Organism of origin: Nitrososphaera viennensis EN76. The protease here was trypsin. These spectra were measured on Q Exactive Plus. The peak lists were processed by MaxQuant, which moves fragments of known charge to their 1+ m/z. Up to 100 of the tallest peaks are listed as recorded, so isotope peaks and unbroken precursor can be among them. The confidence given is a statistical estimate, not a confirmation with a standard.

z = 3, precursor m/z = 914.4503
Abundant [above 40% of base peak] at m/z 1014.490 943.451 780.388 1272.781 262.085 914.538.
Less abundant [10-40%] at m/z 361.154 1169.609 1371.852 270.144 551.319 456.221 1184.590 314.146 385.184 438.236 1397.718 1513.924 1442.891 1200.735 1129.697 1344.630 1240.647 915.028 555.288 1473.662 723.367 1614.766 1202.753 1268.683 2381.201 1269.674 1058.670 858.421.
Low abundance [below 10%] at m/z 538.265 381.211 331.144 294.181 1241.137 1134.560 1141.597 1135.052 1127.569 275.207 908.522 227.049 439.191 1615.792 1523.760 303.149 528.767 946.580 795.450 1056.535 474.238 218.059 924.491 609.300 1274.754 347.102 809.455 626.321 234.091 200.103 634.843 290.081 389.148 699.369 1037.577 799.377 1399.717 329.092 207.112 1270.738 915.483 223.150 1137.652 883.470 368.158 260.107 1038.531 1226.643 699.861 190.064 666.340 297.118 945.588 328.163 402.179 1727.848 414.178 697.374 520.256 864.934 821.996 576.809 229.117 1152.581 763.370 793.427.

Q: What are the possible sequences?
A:
#1 TC[Carbamidomethyl]VINNRPTIVEC[Carbamidomethyl]GIAYGGDIGSFK (99%)

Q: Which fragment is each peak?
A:
294.18  y(2)
381.21  y(3)
438.24  y(4)
551.32  y(5)
666.34  y(6)
723.37  y(7)
780.39  y(8)
943.45  y(9)
1014.49  y(10)
1127.57  y(11)
1184.59  y(12)
1344.63  y(13)
1473.66  y(14)
1134.56  y(21)(2+)
2381.20  y(22)
1240.65  y(23)(2+)
262.09  b(2)
361.15  b(3)
474.24  b(4)
858.42  b(7)
1056.54  b(9)
528.77  b(9)(2+)
1169.61  b(10)
1268.68  b(11)
634.84  b(11)(2+)
1397.72  b(12)
699.37  b(12)(2+)
1614.77  b(14)
1727.85  b(15)
763.37  y(8)-17
555.29  y(11)-18(2+)
456.22  b(4)-18
1038.53  b(9)-18
520.26  b(9)-17(2+)
626.32  b(11)-17(2+)
799.38  b(14)-17(2+)
234.09  a(2)
190.06  internal C[Carbamidomethyl]G-28
218.06  internal C[Carbamidomethyl]G
229.12  internal VE
260.11  internal C[Carbamidomethyl]V
290.08  internal EC[Carbamidomethyl]
329.09  internal EC[Carbamidomethyl]G-18
331.14  internal C[Carbamidomethyl]GI
347.10  internal EC[Carbamidomethyl]G
389.15  internal VEC[Carbamidomethyl]
402.18  internal C[Carbamidomethyl]GIA
1135.05  y(21)(2+) iso1

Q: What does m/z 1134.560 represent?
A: At m/z 1134.560: y(21)(2+), corresponding to the last 21 residues (NNRPTIVECGIAYGGDIGSFK), charge 2+.

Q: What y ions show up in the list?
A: y2, y3, y4, y5, y6, y7, y8, y9, y10, y11, y12, y13, y14, y21, y22 and y23.